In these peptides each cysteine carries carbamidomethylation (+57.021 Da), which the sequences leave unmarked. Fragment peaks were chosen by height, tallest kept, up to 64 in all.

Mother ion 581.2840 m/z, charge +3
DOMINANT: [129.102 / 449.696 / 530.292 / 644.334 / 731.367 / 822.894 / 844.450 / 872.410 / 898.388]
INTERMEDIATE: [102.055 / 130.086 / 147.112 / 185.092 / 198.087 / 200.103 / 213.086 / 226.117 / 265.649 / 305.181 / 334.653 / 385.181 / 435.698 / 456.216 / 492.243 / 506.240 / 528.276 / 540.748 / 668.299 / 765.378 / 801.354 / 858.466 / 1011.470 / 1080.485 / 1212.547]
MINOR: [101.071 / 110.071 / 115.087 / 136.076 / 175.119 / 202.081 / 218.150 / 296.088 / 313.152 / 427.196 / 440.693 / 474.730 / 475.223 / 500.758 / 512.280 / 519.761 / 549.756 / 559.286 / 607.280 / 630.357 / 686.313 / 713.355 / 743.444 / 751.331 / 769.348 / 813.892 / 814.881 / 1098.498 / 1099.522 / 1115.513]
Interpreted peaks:
y1 +K	147.112
y2 +A	218.150
y3 +S	305.181
y5 +PQ	530.292
y5^2+	265.649
y6 +N	644.334
y7 +S	731.367
y8 +L	844.450
y14^2+	765.378
y15^2+ +D	822.894
b2 +PD	213.086
b4 +SR	456.216
b6 +PD	668.299
b6^2+	334.653
b7 +T	769.348
b7^2+	385.181
b8 +E	898.388
b8^2+	449.696
b9 +L	1011.470
b9^2+	506.240
b10 +S	1098.498
b10^2+	549.756
b11 +N	1212.547
y1-H2O	129.102
y1-NH3	130.086
y5-H2O	512.280
y7-H2O	713.355
y15-H2O^2+	813.892
b7-H2O	751.331
b8-H2O^2+	440.693
b10-H2O	1080.485
b10-H2O^2+	540.748
a2	185.092
int(SN)	202.081
int(PQ)	226.117
int(PQS)	313.152
int(SNPQ)	427.196
imm(Q)	101.071
imm(E)	102.055
Ranking:
#1 PDSRPDTELSNPQSAK - 99%
Modified residues: none; Molecular formula: C71H116N22O29; Calculated mass: 1740.8279 Da; Explained intensity: 78%; Bond coverage: 12 of 15; Measured neutral mass: 1740.830 Da

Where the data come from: Cleaved with trypsin. Tandem mass spectra were obtained on Orbitrap Exploris 480 by means of HCD fragmentation.